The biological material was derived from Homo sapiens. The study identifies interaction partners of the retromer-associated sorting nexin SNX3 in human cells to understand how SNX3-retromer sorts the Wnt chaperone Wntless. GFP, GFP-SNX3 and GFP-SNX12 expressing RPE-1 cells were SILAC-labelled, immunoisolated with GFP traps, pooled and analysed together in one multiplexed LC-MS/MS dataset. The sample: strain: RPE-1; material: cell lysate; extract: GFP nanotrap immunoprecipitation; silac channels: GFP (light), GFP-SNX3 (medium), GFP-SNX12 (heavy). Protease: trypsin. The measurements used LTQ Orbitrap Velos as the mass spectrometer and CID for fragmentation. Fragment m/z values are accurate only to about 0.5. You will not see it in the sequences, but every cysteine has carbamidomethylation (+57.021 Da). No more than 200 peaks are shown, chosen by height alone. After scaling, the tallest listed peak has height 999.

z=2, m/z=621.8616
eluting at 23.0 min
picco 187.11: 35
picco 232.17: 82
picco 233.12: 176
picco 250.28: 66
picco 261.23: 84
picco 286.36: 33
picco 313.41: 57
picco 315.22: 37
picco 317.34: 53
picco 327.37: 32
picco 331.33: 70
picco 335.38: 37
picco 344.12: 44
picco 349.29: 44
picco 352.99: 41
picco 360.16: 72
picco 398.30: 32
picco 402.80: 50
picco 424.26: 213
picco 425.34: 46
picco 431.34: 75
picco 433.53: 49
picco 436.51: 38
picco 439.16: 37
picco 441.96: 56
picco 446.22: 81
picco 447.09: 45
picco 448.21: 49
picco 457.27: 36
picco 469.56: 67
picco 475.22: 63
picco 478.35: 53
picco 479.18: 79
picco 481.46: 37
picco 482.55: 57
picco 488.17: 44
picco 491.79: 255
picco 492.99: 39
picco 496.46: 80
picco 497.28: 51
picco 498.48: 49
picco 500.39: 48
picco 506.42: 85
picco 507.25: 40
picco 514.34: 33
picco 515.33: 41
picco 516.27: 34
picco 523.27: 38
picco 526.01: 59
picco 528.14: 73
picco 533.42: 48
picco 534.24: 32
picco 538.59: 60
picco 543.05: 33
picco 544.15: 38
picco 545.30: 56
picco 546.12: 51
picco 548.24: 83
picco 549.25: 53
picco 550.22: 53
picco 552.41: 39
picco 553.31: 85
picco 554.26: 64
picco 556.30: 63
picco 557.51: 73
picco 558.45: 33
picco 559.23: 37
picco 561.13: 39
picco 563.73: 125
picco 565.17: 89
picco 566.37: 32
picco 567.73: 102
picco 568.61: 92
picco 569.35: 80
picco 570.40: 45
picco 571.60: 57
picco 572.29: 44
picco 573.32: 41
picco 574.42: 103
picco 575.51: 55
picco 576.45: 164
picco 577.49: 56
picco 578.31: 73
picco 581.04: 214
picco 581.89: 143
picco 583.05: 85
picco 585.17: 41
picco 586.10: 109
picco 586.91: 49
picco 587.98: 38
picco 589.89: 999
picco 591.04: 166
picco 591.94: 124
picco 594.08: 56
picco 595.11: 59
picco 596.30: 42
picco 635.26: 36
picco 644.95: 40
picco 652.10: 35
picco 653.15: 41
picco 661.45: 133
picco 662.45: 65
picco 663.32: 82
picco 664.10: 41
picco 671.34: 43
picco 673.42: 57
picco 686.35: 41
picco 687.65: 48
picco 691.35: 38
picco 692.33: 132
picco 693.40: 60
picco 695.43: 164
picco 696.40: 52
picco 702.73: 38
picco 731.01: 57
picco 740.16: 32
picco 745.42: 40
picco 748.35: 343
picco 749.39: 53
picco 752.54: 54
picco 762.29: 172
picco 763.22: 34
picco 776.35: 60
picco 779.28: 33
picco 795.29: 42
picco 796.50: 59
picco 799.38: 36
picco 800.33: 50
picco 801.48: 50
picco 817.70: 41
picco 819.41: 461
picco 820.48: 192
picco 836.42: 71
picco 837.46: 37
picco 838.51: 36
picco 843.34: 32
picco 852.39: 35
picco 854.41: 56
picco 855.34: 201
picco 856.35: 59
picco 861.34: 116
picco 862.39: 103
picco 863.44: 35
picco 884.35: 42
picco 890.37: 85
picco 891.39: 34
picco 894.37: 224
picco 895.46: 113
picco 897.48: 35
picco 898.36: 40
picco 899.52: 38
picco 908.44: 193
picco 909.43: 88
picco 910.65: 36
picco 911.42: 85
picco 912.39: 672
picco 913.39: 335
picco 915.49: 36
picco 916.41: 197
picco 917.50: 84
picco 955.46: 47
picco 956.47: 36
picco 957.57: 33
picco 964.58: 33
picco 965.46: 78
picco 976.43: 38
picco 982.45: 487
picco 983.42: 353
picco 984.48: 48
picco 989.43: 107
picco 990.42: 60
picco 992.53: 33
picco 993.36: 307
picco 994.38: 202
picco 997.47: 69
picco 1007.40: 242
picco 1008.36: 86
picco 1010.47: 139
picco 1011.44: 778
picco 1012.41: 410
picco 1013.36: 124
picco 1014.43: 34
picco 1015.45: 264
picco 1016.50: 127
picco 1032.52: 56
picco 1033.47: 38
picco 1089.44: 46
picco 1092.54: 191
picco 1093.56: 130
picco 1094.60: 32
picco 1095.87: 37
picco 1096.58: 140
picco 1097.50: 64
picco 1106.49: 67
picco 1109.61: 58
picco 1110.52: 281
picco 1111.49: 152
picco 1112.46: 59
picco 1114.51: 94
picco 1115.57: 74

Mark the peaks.
232.17 is b2; 233.12 is y2-NH3; 349.29 is y3; 506.42 is y9^2+; 548.24 is b5; 635.26 is b6; 695.43 is y6; 696.40 is y6 isotope; 795.29 is b7; 855.34 is y7; 856.35 is y7 isotope; 894.37 is b8; 895.46 is b8 isotope; 912.39 is y8; 913.39 is y8 isotope; 976.43 is b9-NH3; 993.36 is b9; 1011.44 is y9; 1012.41 is y9 isotope; 1092.54 is b10; 1093.56 is b10 isotope; 1110.52 is y10; 1111.49 is y10 isotope

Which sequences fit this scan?
1) K(+4)VVGCSCVVVK(+4) (99%)